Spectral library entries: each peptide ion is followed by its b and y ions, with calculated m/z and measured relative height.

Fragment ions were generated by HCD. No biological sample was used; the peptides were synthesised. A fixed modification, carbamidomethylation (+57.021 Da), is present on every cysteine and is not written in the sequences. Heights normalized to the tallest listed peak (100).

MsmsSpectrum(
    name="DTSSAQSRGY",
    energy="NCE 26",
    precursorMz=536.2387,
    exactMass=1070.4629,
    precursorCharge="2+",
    peak_list=[(182.081,27,"y1"),(217.082,35,"b2"),(428.201,37,"y8++"),(610.294,58,"y5"),(681.331,37,"y6"),(768.363,51,"y7"),(855.396,100,"y8")]
)

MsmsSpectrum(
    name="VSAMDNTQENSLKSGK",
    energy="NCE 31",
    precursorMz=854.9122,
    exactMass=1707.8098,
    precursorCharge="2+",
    peak_list=[(147.113,8,"y1"),(187.108,24,"b2"),(204.134,29,"y2"),(258.145,56,"b3"),(291.166,100,"y3"),(419.261,55,"y4"),(504.212,12,"b5"),(532.345,9,"y5"),(603.310,10,"y11++"),(619.377,10,"y6"),(660.823,32,"y12++"),(726.343,46,"y13++"),(733.420,44,"y7"),(753.349,12,"b14++"),(761.862,51,"y14++"),(805.378,72,"y15++"),(862.463,47,"y8"),(990.521,48,"y9"),(1091.569,50,"y10"),(1205.612,47,"y11"),(1320.639,63,"y12"),(1451.679,11,"y13")]
)

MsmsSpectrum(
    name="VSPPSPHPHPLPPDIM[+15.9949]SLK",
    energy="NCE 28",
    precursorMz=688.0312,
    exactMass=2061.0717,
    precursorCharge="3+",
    peak_list=[(147.113,5,"y1"),(187.108,18,"b2"),(361.691,15,"y6++"),(410.218,3,"y7++"),(458.744,100,"y8++"),(517.264,2,"b10++"),(563.812,13,"y10++"),(573.806,2,"b11++"),(607.348,7,"y5"),(680.868,5,"y12++"),(702.357,2,"b7"),(722.375,2,"y6"),(797.924,10,"y14++"),(819.428,11,"y7"),(841.440,7,"y15++"),(889.967,52,"y16++"),(916.481,72,"y8"),(936.469,3,"b9"),(938.493,52,"y17++"),(982.009,3,"y18++"),(1126.618,11,"y10"),(1146.605,2,"b11"),(1360.729,2,"y12")]
)

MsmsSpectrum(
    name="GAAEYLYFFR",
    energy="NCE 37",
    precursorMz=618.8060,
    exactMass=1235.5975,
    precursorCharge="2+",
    peak_list=[(129.066,37,"b2"),(175.119,26,"y1"),(200.103,36,"b3"),(322.187,15,"y2"),(329.146,8,"b4"),(469.256,31,"y3"),(492.209,2,"b5"),(632.319,92,"y4"),(745.403,74,"y5"),(908.466,100,"y6"),(1037.509,38,"y7"),(1108.546,17,"y8")]
)